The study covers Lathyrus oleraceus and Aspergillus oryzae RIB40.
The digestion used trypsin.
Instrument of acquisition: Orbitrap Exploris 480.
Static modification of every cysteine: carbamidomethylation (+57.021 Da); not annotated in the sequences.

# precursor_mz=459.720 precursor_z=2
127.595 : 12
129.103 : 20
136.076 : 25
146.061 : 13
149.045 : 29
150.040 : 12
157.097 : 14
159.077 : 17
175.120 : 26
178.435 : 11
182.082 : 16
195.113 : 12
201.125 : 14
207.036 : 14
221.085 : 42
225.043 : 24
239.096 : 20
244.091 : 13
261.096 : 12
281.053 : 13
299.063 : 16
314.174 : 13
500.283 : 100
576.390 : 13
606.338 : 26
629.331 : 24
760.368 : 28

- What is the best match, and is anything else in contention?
  1. GTMEPVER: near certain

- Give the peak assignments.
  m/z 175.120: y1
m/z 500.283: y4
m/z 629.331: y5
m/z 760.368: y6
m/z 159.077: b2